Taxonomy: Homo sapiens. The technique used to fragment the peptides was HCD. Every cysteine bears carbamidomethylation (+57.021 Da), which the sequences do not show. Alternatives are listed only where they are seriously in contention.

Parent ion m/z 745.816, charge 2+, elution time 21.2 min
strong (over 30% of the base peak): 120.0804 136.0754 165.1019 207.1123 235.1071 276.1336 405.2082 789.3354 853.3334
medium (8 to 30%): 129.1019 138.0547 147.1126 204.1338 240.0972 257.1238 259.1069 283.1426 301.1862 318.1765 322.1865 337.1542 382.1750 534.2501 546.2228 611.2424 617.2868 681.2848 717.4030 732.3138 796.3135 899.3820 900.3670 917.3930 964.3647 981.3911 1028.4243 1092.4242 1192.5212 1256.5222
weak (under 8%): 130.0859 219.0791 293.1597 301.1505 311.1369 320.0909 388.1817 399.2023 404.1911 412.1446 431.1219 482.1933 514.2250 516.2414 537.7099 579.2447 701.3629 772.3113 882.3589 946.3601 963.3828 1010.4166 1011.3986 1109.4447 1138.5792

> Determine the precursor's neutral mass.
Multiplying (m/z − 1.00728) by 2 gives a neutral mass of 1489.617 Da.

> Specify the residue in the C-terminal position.
K = lysine.

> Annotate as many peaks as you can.
207.11 (a2), 235.11 (b2), 120.08 (Imm-F), 136.08 (Imm-Y), 276.13 (internal FQ), 853.33 (y8), 789.34 (y8-CH4SO), 405.21 (y4), 964.36 (y9-NH3), 981.39 (y9), 204.13 (y2), 318.18 (y3), 1092.42 (y10-NH3), 129.10 (y1-H2O), 382.18 (b3), 917.39 (y9-CH4SO), 617.29 (y6-CH4SO), 681.28 (y6), 546.22 (y10-H2O^2), 534.25 (y5), 283.14 (internal YF-CO), 1192.52 (y11-CH4SO), 147.11 (y1), 257.12 (internal QQ), 732.31 (y7-CH4SO), 1256.52 (y11), 796.31 (y7), 963.38 (y9-H2O), 404.19 (internal FQQ), 388.18 (y4-NH3), 516.24 (y5-H2O), 1109.44 (y10), 301.15 (y3-NH3), 130.09 (y1-NH3), 311.14 (internal YF), 482.19 (y9-H2O^2), 320.09 (internal GDM(+15.99))

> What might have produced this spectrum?
- AYFQQGDM(+15.99)ESNGK (prob. 99%)

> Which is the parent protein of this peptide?
Glucose-6-phosphate isomerase (GPI, P06744), residues 350 to 362.

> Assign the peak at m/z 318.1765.
mz=318.1765; ion=y3; description=the last 3 residues (NGK), charge 1+

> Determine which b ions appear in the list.
b2 and b3.